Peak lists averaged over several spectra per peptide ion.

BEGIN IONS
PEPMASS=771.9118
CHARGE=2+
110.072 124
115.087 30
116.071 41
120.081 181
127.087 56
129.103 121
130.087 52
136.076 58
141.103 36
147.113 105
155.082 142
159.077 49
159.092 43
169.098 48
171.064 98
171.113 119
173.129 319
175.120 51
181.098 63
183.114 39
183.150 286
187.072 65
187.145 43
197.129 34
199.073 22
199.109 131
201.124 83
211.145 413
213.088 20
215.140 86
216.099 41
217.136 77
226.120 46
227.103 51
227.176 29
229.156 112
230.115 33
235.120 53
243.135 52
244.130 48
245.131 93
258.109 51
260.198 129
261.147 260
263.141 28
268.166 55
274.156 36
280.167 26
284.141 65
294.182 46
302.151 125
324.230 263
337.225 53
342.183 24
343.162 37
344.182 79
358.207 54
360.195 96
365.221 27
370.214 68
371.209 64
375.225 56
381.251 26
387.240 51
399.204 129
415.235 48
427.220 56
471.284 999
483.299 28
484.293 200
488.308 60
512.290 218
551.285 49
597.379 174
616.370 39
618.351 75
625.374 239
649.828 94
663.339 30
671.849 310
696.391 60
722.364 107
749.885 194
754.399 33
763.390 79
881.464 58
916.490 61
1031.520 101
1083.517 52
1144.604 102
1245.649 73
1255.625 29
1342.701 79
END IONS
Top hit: TVPTLDNWQLDLK 0.99
Fragment assignments:
147.113	y1
260.198	y2
375.225	y3
488.308	y4
616.370	y5
916.490	y7
1031.520	y8
1144.604	y9
1245.649	y10
1342.701	y11
671.849	y11++
201.124	b2
129.103	y1-H2O
130.087	y1-NH3
471.284	y4-NH3
663.339	y11-NH3++
183.114	b2-H2O
280.167	b3-H2O
173.129	a2
343.162	internal LDN
427.220	internal PTLD
159.092	imm. W

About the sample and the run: Sampled organism(s): Escherichia coli. Which fragmentation method? HCD.